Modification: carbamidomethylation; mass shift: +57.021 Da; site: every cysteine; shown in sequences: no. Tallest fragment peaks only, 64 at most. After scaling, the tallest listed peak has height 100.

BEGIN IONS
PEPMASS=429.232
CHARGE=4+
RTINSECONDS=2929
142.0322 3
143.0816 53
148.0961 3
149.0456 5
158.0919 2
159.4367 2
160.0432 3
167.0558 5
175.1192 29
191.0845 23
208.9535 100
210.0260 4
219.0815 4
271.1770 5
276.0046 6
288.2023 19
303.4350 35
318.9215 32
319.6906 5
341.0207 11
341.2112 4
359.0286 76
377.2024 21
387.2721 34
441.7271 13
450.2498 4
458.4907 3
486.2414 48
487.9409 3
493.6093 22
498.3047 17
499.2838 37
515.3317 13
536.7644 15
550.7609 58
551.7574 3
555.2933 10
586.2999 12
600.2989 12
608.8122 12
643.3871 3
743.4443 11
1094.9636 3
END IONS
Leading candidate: SMPIRRDDEVQVIR (high)
Modifications: none
Molecular formula: C71H124N24O23S
Calculated monoisotopic mass: 1712.8992 Da
Matched intensity: 43%
Protein match: KOW domain-containing protein (Dvir\GJ11849, B4LD51)
Residues: 46-59
Organism: Drosophila virilis
Residues whose order the peaks leave open: S1-M2, P3-R5, R6-D8
Peak assignments: [(175.1192, "y1"), (288.2023, "y2"), (387.2721, "y3"), (515.3317, "y4"), (743.4443, "y6"), (377.2024, "y9 3+"), (499.2838, "y12 3+"), (219.0815, "b2"), (486.2414, "b8 2+"), (550.7609, "b9 2+"), (600.2989, "b10 2+"), (158.0919, "y1-NH3"), (271.1770, "y2-NH3"), (498.3047, "y4-NH3"), (191.0845, "a2")]

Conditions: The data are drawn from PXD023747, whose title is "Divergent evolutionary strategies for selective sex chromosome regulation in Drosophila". The sample comes from Drosophila virilis. Recorded for this sample: treatment: FLAG-only control pull-down; extract: anti-FLAG affinity purification, on-bead tryptic digest. The proteins underwent trypsin digestion. The peptide ions were fragmented by HCD; the mass spectrometer was Q Exactive HF.